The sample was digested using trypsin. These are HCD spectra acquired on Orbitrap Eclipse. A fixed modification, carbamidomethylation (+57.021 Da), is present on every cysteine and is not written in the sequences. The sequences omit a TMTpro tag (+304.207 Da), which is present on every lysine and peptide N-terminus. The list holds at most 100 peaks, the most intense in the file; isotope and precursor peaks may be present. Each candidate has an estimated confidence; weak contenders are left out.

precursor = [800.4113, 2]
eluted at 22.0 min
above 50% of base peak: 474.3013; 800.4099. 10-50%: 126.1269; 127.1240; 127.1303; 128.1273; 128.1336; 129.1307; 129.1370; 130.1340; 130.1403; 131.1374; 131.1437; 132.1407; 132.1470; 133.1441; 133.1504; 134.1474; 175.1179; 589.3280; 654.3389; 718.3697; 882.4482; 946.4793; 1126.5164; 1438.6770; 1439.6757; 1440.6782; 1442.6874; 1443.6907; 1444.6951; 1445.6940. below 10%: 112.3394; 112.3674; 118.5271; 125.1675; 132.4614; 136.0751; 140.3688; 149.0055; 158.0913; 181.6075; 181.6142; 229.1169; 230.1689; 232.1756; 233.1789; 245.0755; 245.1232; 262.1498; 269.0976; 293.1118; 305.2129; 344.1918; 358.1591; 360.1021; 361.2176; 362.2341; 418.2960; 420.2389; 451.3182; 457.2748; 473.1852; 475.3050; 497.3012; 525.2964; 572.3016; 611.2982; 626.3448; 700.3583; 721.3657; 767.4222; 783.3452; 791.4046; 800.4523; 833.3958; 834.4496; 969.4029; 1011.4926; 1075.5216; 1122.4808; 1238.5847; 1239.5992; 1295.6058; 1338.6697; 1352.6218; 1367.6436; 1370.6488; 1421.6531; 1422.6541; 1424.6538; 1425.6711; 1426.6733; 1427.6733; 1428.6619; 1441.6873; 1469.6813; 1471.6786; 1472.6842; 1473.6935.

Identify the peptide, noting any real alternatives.
GYEIDEDIVSR
Match confidence: confident, 99%

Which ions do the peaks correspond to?
m/z 126.1269: reporter
m/z 127.1240: reporter
m/z 127.1303: reporter
m/z 128.1273: reporter
m/z 128.1336: reporter
m/z 129.1307: reporter
m/z 129.1370: reporter
m/z 130.1340: reporter
m/z 130.1403: reporter
m/z 131.1374: reporter
m/z 131.1437: reporter
m/z 132.1407: reporter
m/z 132.1470: reporter
m/z 133.1441: reporter
m/z 133.1504: reporter
m/z 134.1474: reporter
m/z 136.0751: Y immonium
m/z 158.0913: y1-NH3
m/z 175.1179: y1
m/z 229.1169: internal ID
m/z 245.0755: internal DE
m/z 245.1232: y2-NH3
m/z 262.1498: y2
m/z 293.1118: internal YE
m/z 305.2129: tag ion
m/z 344.1918: y3-NH3
m/z 358.1591: internal EID
m/z 360.1021: internal DED
m/z 361.2176: y3
m/z 362.2341: b1
m/z 457.2748: y4-NH3
m/z 473.1852: internal IDED
m/z 474.3013: y4
m/z 475.3050: y4 iso1
m/z 497.3012: a2
m/z 525.2964: b2
m/z 572.3016: y5-NH3
m/z 589.3280: y5
m/z 626.3448: a3
m/z 654.3389: b3
m/z 700.3583: y6-H2O
m/z 718.3697: y6
m/z 767.4222: b4
m/z 791.4046: precursor-H2O²⁺
m/z 800.4099: precursor²⁺
m/z 833.3958: y7
m/z 882.4482: b5
m/z 946.4793: y8
m/z 1011.4926: b6
m/z 1075.5216: y9
m/z 1126.5164: b7
m/z 1238.5847: y10
m/z 1239.5992: b8
m/z 1338.6697: b9

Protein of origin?
Torsin-1A (TOR1A, O14656), residues 289 to 299.

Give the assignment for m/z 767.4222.
m/z 767.4222 is labelled b4, which refers to the first 4 residues (GYEI), charge 1+.